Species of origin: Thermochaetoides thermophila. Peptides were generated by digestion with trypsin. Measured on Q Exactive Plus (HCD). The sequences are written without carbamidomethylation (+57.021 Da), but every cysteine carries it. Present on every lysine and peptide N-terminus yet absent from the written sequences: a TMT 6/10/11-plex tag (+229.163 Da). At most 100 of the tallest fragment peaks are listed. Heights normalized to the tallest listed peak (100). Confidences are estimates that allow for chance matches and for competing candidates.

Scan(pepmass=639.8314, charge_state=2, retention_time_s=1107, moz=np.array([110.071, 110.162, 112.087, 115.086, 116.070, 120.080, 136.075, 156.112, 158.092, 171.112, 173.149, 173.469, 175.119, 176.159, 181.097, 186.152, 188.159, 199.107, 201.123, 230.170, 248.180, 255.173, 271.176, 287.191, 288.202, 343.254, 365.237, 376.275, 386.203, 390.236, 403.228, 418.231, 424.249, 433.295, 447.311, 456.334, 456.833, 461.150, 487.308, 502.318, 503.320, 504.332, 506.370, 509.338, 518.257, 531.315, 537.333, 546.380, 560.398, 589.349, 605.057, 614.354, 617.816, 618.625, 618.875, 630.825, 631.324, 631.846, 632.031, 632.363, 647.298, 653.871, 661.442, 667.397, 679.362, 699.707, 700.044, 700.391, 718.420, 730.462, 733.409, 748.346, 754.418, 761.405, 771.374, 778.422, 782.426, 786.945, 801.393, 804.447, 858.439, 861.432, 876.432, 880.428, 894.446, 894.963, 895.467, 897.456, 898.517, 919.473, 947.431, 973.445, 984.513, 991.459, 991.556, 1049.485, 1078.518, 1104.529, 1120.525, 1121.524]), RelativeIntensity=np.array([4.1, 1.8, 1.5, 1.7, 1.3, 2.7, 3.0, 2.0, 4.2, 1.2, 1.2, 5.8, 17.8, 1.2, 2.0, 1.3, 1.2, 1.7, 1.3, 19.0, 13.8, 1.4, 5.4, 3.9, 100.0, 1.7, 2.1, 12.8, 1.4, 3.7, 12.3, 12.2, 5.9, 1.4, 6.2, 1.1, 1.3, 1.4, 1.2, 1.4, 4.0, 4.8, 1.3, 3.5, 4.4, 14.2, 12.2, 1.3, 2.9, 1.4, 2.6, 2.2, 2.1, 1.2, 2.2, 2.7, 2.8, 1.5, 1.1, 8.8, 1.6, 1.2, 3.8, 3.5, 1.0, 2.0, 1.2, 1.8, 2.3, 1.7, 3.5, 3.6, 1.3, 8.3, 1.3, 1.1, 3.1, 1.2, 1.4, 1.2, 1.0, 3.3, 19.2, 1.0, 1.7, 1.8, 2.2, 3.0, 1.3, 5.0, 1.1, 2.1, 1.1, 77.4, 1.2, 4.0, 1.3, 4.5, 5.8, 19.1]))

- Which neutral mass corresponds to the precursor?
  1277.648 Da, calculated as (m/z − 1.00728) × 2.

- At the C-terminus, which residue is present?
  That is arginine (R).

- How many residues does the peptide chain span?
  Length: 9 residues.

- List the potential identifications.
  GMITEDDLR (prob. 0.99)

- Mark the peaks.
  - 112.087: Imm-R-NH3
- 158.092: y1-NH3
- 175.119: y1
- 230.170: whole tag
- 271.176: y2-NH3
- 287.191: b1
- 288.202: y2
- 386.203: y3-NH3
- 390.236: a2
- 403.228: y3
- 418.231: b2
- 461.150: int. TEDD
- 503.320: a3
- 518.257: y4
- 531.315: b3
- 614.354: b4-H2O
- 630.825: precursor-H2O++
- 631.324: precursor-H2O++ 13C
- 632.363: b4
- 647.298: y5
- 733.409: a5
- 748.346: y6
- 761.405: b5
- 861.432: y7
- 876.432: b6
- 973.445: b7-H2O
- 991.459: b7

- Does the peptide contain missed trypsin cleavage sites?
  No site was missed.

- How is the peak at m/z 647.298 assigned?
  The m/z 647.298 peak is y5, meaning the last 5 residues (EDDLR), charge 1+.

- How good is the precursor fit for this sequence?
  Calculated m/z 639.8317 implies an error of -0.5 ppm.